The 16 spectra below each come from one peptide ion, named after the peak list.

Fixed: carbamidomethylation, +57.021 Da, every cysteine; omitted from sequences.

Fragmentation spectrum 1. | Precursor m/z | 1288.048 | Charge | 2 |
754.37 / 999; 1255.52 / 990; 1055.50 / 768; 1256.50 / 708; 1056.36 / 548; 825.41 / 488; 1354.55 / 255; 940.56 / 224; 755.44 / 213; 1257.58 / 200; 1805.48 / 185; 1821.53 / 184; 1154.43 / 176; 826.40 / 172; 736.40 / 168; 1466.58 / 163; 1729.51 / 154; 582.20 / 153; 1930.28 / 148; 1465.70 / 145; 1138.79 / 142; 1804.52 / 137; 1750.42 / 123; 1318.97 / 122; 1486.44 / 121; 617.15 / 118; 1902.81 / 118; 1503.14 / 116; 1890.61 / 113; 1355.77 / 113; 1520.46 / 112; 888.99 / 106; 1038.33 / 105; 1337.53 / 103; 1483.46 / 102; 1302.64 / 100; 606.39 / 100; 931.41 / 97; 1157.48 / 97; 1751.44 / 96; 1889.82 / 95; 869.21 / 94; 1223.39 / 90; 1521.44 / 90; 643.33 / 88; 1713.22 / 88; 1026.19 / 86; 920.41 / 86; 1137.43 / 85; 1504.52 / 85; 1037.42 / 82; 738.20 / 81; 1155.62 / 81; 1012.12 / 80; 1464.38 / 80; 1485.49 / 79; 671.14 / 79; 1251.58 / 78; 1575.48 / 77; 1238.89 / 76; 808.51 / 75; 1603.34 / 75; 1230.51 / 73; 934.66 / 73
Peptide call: NDAGQAECSCQVTVDDAPASENTK[Label:13C(6)15N(2)]
Confidence in the match: 90%
Ions assigned: 754.37 y7, 755.44 y7 M+1, 808.51 y8-NH3, 825.41 y8, 826.40 y8 M+1, 940.56 y9, 1037.42 y10-H2O, 1038.33 y10-NH3, 1055.50 y10, 1056.36 y10 M+1, 1137.43 y11-NH3, 1154.43 y11, 1155.62 y11 M+1, 1255.52 y12, 1256.50 y12 M+1, 1337.53 y13-NH3, 1354.55 y13, 1464.38 y14-H2O, 1465.70 y14-NH3, 1466.58 y14-NH3 M+1, 1520.46 b14, 1521.44 b14 M+1, 1729.51 y16, 1750.42 b16, 1751.44 b16 M+1, 1804.52 b17-NH3, 1805.48 b17-NH3 M+1, 1821.53 b17, 1889.82 y17

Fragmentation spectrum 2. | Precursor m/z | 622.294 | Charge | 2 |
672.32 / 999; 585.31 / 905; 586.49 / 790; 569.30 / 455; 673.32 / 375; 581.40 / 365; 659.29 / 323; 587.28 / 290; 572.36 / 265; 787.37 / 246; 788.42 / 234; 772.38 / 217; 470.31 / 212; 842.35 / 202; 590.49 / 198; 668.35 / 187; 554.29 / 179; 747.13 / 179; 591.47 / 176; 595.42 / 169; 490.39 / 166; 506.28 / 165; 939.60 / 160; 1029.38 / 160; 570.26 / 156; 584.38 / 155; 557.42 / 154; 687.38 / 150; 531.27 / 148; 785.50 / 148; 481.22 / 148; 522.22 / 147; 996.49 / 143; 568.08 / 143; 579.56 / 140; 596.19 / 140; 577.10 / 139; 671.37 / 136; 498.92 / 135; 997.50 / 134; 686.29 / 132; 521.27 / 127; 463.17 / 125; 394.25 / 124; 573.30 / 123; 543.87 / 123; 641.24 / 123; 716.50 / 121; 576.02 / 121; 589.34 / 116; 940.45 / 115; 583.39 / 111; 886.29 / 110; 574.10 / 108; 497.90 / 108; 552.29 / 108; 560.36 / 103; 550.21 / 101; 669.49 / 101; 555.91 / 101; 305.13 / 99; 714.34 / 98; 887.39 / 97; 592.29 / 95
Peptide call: CSGPGLSPGM[Oxidation]VR[Label:13C(6)15N(4)]
Confidence in the match: 99%
Ions assigned: 305.13 b3, 470.31 y4-H2O or y9²⁺, 498.92 y10²⁺, 554.29 b6-H2O, 572.36 b6, 573.30 b6 M+1, 585.31 y5, 641.24 b7-H2O, 659.29 b7, 672.32 y6, 673.32 y6 M+1, 785.50 y7, 842.35 y8, 939.60 y9, 940.45 y9 M+1, 996.49 y10

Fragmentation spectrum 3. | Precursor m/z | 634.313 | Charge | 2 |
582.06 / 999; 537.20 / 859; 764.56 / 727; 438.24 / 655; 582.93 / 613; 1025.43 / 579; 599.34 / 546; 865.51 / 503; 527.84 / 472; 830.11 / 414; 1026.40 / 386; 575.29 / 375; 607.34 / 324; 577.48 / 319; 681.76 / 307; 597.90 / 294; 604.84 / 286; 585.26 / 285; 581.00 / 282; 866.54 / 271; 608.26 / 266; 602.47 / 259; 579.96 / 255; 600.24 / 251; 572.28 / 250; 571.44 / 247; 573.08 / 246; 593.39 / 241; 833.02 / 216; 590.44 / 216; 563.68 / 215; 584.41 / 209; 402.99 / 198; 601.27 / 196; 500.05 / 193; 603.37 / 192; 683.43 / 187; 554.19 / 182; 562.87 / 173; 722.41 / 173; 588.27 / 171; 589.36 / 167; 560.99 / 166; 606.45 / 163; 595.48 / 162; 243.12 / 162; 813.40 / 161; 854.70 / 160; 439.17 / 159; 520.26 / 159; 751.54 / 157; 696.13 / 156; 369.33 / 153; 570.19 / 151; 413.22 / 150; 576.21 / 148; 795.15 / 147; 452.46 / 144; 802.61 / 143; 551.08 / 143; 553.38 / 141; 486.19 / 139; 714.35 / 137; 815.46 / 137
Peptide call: NQCTQVVQER[Label:13C(6)]
Confidence in the match: 99%
Ions assigned: 243.12 b2, 402.99 b3, 438.24 y3, 439.17 y3 M+1, 486.19 b4-H2O, 520.26 y4-NH3, 537.20 y4, 577.48 y9²⁺, 764.56 y6, 813.40 b7-NH3, 830.11 b7, 865.51 y7, 866.54 y7 M+1, 1025.43 y8, 1026.40 y8 M+1

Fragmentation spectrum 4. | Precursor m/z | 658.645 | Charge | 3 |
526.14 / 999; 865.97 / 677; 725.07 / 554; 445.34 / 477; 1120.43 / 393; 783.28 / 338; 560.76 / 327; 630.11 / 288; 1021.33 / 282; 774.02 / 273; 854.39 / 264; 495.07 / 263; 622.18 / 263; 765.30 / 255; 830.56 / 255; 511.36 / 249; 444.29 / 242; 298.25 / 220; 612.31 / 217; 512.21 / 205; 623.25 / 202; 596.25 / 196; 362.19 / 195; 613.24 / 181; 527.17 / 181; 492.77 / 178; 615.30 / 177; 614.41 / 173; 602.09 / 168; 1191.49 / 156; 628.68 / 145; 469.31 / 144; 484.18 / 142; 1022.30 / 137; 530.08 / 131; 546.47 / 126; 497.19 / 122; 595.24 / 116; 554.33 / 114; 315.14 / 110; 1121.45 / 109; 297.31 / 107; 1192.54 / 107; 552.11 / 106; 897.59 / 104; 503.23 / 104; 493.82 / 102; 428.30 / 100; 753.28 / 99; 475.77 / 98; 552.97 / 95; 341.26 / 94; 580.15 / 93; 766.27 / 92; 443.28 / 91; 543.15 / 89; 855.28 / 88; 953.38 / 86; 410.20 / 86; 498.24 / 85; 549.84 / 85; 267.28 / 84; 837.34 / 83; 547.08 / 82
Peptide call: NEAIQAAHDAVAQEGQCR[Label:13C(6)]
Confidence in the match: 99%
Ions assigned: 315.14 b3, 475.77 b9²⁺, 511.36 b10²⁺, 526.14 y4, 527.17 y4 M+1, 560.76 b11²⁺, 596.25 b12²⁺, 725.07 b14²⁺, 753.28 b15²⁺, 774.02 y14²⁺, 783.28 y6, 830.56 y15²⁺, 854.39 y7, 855.28 y7 M+1, 865.97 y16²⁺, 897.59 b17²⁺, 953.38 y8, 1021.33 b10, 1022.30 b10 M+1, 1120.43 b11, 1121.45 b11 M+1, 1191.49 b12, 1192.54 b12 M+1

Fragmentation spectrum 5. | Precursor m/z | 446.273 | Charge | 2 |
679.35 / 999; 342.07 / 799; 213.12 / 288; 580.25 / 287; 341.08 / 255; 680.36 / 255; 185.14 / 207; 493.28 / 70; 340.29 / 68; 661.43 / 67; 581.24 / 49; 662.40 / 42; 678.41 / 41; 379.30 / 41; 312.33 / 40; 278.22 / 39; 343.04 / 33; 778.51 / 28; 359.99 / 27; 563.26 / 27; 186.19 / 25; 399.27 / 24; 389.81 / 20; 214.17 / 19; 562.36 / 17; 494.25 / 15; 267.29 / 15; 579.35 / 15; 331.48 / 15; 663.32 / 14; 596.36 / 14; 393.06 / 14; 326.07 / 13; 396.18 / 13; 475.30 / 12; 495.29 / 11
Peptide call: IVVSNTPR[Label:13C(6)]
Confidence in the match: 99%
Ions assigned: 185.14 a2, 213.12 b2, 278.22 y2, 312.33 b3, 340.29 y6²⁺, 379.30 y3, 389.81 y7²⁺, 399.27 b4, 493.28 y4, 494.25 y4 M+1, 563.26 y5-NH3, 580.25 y5, 581.24 y5 M+1, 596.36 b6-H2O, 661.43 y6-H2O, 679.35 y6, 680.36 y6 M+1, 778.51 y7

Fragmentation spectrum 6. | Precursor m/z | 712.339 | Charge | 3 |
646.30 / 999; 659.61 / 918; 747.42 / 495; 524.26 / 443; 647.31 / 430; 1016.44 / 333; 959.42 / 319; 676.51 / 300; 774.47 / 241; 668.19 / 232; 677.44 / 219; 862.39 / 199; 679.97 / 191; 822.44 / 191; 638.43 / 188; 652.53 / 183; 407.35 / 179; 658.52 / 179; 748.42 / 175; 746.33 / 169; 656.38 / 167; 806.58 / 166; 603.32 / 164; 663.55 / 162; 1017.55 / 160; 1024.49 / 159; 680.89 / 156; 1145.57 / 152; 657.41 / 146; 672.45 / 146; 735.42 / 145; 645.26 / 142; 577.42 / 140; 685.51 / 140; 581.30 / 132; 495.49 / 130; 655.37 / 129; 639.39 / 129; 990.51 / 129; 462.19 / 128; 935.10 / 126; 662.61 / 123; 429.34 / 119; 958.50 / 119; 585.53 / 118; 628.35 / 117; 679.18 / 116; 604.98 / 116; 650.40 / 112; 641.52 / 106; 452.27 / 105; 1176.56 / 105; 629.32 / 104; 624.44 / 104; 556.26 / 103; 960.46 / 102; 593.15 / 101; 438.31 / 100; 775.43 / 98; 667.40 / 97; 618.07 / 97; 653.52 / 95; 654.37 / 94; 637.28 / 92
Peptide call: LR[Label:13C(6)15N(4)]EDNK[Label:13C(6)15N(2)]TDEGPDTPSYNR[Label:13C(6)15N(4)]
Confidence in the match: 99%
Ions assigned: 438.31 b7²⁺, 462.19 y3, 524.26 b4, 628.35 y5-H2O or b11-H2O²⁺, 637.28 b11²⁺, 646.30 y5, 647.31 y5 M+1, 747.42 y6, 748.42 y6 M+1, 774.47 b6, 775.43 b6 M+1, 806.58 y14²⁺, 862.39 y7, 959.42 y8, 960.46 y8 M+1, 990.51 b8, 1016.44 y9, 1017.55 y9 M+1, 1145.57 y10, 1176.56 b10

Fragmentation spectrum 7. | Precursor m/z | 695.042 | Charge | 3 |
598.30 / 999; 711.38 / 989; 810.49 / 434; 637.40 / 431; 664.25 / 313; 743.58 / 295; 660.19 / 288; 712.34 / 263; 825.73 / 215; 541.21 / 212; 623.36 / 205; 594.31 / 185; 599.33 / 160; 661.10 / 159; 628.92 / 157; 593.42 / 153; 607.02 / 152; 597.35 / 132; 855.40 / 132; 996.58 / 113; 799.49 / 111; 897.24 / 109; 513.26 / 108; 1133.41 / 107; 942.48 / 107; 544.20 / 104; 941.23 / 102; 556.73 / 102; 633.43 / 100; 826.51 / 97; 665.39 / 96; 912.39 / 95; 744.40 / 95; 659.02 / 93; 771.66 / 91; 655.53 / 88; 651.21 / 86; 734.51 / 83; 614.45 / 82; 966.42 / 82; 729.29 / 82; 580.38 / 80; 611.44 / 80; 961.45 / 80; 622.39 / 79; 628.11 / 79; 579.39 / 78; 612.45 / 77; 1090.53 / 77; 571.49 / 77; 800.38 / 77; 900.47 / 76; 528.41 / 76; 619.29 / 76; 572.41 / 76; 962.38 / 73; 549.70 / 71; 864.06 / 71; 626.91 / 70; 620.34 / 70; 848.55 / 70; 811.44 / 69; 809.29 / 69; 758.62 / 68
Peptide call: DIQQHK[Label:13C(6)15N(2)]EEAWVIGSVVAR[Label:13C(6)15N(4)]
Confidence in the match: 99%
Ions assigned: 541.21 y5, 544.20 b9²⁺ or b14³⁺, 598.30 y6, 599.33 y6 M+1, 622.39 b5, 637.40 b10²⁺, 711.38 y7, 712.34 y7 M+1, 734.51 b12-H2O²⁺, 743.58 b12²⁺, 810.49 y8, 811.44 y8 M+1, 864.06 y15²⁺, 996.58 y9

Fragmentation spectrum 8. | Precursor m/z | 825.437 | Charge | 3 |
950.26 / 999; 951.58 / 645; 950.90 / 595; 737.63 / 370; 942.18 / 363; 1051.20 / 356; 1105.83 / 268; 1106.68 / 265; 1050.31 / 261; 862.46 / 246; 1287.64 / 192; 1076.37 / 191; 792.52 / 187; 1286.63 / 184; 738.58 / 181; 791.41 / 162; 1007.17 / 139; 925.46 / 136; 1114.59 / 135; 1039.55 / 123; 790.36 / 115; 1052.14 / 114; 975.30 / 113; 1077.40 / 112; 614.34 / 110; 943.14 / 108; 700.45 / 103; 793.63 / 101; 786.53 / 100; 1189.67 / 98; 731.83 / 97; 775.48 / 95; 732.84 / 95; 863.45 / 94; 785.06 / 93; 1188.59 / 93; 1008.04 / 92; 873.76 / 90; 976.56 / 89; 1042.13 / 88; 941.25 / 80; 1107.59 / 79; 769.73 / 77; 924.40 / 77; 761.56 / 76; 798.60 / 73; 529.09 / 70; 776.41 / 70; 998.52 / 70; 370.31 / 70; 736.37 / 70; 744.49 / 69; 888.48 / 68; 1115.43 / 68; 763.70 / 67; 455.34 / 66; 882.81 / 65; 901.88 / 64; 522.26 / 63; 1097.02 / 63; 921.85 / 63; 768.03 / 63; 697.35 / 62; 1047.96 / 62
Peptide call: VFQSLPHENK[Label:13C(6)15N(2)]PLTLSNYQTNK[Label:13C(6)15N(2)]
Confidence in the match: 99%
Ions assigned: 775.48 y6, 791.41 b7-H2O, 792.52 y20³⁺, 862.46 y7, 863.45 y7 M+1, 901.88 y15²⁺, 950.26 y16²⁺, 975.30 y8, 1007.17 y17²⁺, 1050.31 y18²⁺, 1076.37 y9, 1077.40 y9 M+1, 1114.59 y19²⁺, 1188.59 b10 or y20²⁺, 1189.67 y10, 1286.63 y11

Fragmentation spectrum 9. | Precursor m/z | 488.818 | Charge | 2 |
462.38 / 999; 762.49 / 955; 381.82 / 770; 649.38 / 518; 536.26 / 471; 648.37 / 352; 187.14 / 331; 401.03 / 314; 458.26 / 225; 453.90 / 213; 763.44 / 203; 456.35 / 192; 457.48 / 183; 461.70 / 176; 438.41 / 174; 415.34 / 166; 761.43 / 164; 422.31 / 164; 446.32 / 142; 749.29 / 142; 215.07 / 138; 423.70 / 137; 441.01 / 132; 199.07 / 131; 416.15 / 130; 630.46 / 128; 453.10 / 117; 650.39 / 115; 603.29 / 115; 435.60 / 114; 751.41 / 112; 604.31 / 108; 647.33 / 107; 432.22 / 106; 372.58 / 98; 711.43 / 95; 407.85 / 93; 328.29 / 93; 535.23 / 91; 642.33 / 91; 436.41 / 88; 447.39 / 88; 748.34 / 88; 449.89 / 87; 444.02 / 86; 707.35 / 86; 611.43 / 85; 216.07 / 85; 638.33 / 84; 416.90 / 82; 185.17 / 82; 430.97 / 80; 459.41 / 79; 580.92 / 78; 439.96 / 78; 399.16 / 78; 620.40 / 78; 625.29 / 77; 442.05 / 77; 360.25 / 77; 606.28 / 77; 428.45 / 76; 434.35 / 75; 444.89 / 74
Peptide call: TILLNTK[Label:13C(6)15N(2)]R[Label:13C(6)15N(4)]
Confidence in the match: 99%
Ions assigned: 185.17 y1, 187.14 a2, 215.07 b2, 328.29 b3, 381.82 y6²⁺, 422.31 y3, 438.41 y7²⁺, 536.26 y4, 638.33 b6-H2O, 649.38 y5, 650.39 y5 M+1, 762.49 y6, 763.44 y6 M+1

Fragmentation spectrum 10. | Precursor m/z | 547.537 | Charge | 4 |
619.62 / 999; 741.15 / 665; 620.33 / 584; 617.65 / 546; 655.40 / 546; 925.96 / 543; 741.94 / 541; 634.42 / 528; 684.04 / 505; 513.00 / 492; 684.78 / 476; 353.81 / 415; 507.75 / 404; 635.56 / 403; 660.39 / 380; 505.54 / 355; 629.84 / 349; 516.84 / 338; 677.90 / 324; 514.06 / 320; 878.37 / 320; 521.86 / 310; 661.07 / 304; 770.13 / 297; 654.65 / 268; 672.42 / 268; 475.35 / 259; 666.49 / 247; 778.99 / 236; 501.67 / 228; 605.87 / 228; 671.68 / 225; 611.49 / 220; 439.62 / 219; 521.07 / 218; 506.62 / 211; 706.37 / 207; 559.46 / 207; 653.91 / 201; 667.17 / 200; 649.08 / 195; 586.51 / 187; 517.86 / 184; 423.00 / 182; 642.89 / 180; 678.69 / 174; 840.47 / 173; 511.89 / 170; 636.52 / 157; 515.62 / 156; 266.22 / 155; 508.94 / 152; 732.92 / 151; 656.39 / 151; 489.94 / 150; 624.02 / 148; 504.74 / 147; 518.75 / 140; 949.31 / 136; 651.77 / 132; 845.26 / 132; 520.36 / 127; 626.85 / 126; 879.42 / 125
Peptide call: K[Label:13C(6)15N(2)]AEGGGGGGR[Label:13C(6)15N(4)]PGAPAAGDGK[Label:13C(6)15N(2)]TEQK[Label:13C(6)15N(2)]
Confidence in the match: 99%
Ions assigned: 353.81 y6²⁺, 475.35 y9²⁺, 655.40 b16²⁺, 684.04 b17²⁺, 706.37 y6, 770.13 b19²⁺, 840.47 y18²⁺, 845.26 b10, 878.37 y8, 879.42 y8 M+1, 925.96 y21²⁺, 949.31 y9

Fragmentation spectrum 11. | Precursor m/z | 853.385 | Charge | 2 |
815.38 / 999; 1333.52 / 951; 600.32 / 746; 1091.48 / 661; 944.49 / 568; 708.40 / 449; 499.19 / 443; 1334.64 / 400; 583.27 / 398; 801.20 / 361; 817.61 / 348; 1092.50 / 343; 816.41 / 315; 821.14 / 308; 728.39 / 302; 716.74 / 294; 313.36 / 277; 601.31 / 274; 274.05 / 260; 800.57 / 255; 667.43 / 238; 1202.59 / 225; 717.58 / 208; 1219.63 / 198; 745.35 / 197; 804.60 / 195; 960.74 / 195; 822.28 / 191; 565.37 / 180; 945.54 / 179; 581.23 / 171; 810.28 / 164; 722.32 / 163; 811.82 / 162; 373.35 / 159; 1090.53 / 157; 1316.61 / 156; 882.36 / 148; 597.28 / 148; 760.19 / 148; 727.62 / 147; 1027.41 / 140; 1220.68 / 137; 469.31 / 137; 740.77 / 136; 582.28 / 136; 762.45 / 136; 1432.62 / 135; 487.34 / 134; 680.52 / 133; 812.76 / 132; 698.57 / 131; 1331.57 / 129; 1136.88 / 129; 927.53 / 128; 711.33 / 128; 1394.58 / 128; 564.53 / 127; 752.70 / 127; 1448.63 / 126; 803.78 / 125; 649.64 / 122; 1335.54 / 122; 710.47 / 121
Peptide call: SWVNQM[Oxidation]ESQTGEASK[Label:13C(6)15N(2)]
Confidence in the match: 99%
Ions assigned: 274.05 b2, 313.36 y3, 373.35 b3, 469.31 b4-H2O, 487.34 b4, 499.19 y5, 583.27 y6-NH3, 597.28 b5-H2O, 600.32 y6, 601.31 y6 M+1, 667.43 y12²⁺, 711.33 y7-NH3, 716.74 y13²⁺, 728.39 y7, 745.35 b6-NH3, 762.45 b6, 815.38 y8, 816.41 y8 M+1, 944.49 y9, 945.54 y9 M+1, 1091.48 y10, 1092.50 y10 M+1, 1202.59 y11-NH3, 1219.63 y11, 1220.68 y11 M+1, 1316.61 y12-NH3, 1333.52 y12, 1334.64 y12 M+1, 1432.62 y13

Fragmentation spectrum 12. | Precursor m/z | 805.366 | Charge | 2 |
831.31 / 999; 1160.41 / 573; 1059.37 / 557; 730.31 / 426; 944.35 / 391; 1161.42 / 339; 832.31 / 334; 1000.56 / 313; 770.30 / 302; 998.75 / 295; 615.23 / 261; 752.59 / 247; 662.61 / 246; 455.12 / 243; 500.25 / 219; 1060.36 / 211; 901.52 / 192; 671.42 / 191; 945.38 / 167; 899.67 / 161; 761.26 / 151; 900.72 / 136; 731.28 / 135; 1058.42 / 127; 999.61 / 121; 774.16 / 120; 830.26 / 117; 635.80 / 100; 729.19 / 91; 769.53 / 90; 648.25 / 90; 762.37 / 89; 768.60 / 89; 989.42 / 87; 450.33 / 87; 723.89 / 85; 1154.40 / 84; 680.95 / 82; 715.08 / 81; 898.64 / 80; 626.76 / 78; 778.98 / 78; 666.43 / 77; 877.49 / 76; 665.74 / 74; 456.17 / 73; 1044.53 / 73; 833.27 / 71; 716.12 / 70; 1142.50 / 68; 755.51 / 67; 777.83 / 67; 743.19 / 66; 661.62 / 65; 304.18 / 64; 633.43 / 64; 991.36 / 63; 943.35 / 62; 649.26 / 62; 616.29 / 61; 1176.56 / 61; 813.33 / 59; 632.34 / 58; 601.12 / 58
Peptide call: YSAQTDITDDSLDR[Label:13C(6)15N(4)]
Confidence in the match: 99%
Ions assigned: 304.18 b3-H2O, 500.25 y4, 615.23 y5, 616.29 y5 M+1, 648.25 b6-H2O, 671.42 y12-H2O²⁺, 723.89 y13²⁺, 730.31 y6, 731.28 y6 M+1, 761.26 b7-H2O, 762.37 b7-H2O M+1, 813.33 y7-H2O, 831.31 y7, 832.31 y7 M+1, 944.35 y8, 945.38 y8 M+1, 1059.37 y9, 1060.36 y9 M+1, 1142.50 y10-H2O, 1160.41 y10, 1161.42 y10 M+1

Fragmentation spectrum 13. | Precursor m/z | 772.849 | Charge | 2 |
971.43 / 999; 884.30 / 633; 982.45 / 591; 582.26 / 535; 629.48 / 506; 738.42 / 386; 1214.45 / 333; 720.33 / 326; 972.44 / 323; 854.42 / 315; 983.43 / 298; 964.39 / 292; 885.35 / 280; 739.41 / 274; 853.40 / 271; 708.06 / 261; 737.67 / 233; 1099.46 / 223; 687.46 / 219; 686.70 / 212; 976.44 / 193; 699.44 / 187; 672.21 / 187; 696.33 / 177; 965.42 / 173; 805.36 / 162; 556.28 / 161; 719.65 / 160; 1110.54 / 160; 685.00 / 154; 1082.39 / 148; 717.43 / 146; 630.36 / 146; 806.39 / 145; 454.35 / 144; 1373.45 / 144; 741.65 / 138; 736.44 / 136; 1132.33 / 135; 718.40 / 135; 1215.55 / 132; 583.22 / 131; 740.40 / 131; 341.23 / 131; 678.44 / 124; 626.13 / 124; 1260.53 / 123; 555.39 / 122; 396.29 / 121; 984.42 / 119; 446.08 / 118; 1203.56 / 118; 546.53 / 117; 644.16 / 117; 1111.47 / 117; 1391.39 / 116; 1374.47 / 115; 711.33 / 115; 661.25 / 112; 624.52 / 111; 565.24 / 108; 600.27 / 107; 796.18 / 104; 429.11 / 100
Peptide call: SNEDQSMGNWQIK[Label:13C(6)15N(2)]
Confidence in the match: 99%
Ions assigned: 396.29 y3, 429.11 b4-NH3, 446.08 b4, 565.24 y4-NH3, 582.26 y4, 583.22 y4 M+1, 644.16 b6-NH3, 661.25 b6, 672.21 y11²⁺, 696.33 y5, 720.33 y12-H2O²⁺, 884.30 y7, 885.35 y7 M+1, 971.43 y8, 972.44 y8 M+1, 1082.39 y9-NH3, 1099.46 y9, 1132.33 b10-NH3, 1214.45 y10, 1215.55 y10 M+1, 1373.45 b12-NH3, 1374.47 b12-NH3 M+1

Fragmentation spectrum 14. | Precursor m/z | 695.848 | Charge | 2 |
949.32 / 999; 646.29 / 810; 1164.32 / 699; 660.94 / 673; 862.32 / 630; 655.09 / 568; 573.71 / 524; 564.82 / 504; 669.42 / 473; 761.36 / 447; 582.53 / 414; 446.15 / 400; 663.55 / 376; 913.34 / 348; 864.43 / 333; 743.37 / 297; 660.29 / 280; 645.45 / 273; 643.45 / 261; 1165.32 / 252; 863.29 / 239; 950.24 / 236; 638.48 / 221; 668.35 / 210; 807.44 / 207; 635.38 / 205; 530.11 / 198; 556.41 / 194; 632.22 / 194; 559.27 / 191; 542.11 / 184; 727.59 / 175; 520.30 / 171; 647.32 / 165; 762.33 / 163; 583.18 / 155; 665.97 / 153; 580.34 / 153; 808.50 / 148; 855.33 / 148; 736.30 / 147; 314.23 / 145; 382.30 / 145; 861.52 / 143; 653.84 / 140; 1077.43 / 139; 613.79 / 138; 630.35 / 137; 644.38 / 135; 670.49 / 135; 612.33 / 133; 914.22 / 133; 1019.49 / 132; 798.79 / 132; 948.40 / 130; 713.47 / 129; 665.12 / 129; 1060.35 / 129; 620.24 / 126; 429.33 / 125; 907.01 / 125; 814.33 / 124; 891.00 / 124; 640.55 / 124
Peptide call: ILSQSTDSLNM[Oxidation]R[Label:13C(6)15N(4)]
Confidence in the match: 99%
Ions assigned: 314.23 b3, 446.15 y3, 559.27 y4, 612.33 b6-H2O, 630.35 b6, 646.29 y5, 647.32 y5 M+1, 761.36 y6, 762.33 y6 M+1, 814.33 b8-H2O, 862.32 y7, 863.29 y7 M+1, 949.32 y8, 950.24 y8 M+1, 1077.43 y9, 1164.32 y10, 1165.32 y10 M+1

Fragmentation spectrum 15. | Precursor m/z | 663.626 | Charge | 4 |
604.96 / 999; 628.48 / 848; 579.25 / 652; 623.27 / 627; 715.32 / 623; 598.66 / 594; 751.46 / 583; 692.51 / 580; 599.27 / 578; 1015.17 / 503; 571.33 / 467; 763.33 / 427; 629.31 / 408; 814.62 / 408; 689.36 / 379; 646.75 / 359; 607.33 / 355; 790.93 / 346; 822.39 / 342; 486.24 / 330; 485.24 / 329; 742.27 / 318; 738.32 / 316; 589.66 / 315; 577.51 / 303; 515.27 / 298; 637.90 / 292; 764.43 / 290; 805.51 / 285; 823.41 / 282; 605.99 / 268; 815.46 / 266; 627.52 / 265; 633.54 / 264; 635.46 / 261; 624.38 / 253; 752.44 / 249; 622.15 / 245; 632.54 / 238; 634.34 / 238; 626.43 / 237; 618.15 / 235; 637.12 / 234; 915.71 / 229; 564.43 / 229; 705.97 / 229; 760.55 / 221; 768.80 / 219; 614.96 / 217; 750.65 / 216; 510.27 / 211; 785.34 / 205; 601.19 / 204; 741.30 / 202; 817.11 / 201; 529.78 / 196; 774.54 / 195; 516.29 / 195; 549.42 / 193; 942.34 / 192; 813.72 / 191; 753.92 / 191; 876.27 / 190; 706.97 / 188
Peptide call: K[Label:13C(6)15N(2)]LM[Oxidation]ALGPIR[Label:13C(6)15N(4)]LEQDQTTAQLQVQK[Label:13C(6)15N(2)]
Confidence in the match: 99%
Ions assigned: 510.27 y4, 623.27 y5, 624.38 y5 M+1, 750.65 b13²⁺, 751.46 y6, 752.44 y6 M+1, 763.33 y13²⁺, 814.62 b14²⁺, 822.39 y7, 915.71 b16²⁺, 1015.17 b18²⁺

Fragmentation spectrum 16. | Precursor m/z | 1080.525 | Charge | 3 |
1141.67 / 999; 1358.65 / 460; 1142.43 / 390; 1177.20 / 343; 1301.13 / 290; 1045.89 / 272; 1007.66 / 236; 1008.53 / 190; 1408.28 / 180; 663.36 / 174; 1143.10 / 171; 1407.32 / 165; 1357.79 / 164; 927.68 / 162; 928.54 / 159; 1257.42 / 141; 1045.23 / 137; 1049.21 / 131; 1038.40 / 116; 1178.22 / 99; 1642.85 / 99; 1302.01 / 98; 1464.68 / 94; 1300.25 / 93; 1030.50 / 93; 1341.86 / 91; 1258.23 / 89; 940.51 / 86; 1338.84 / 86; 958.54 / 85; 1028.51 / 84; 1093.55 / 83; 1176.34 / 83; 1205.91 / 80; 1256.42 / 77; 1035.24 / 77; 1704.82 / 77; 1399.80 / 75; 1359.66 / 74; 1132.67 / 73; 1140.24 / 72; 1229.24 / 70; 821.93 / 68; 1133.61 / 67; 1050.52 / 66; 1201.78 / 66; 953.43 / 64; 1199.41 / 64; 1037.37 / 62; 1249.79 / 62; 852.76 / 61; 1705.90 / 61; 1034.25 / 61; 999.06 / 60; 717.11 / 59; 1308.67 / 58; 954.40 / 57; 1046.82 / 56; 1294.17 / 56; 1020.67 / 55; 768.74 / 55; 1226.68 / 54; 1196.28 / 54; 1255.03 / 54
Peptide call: ALGALVDSCAPGLCPDWDSWDASK[Label:2H(4)]PVTNAR[Label:13C(6)]
Confidence in the match: 90%
Ions assigned: 663.36 y6, 821.93 y14²⁺, 940.51 b10-H2O, 953.43 y9, 958.54 b10, 999.06 y17-H2O²⁺, 1050.52 y10-H2O, 1132.67 y20-H2O²⁺, 1141.67 y20²⁺, 1177.20 y21²⁺, 1257.42 y22²⁺, 1341.86 y12, 1464.68 y26²⁺ or b15-H2O, 1642.85 y14

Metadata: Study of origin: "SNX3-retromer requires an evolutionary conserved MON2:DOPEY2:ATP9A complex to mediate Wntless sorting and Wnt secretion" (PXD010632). The sample derives from Homo sapiens. Sample conditions: strain: RPE-1; material: cell lysate; extract: GFP nanotrap immunoprecipitation; silac channels: GFP (light), GFP-SNX3 (medium), GFP-SNX12 (heavy). Enzyme: trypsin. Fragment spectra were generated by CID and measured on LTQ Orbitrap Velos. Fragment tolerance: 0.5 m/z.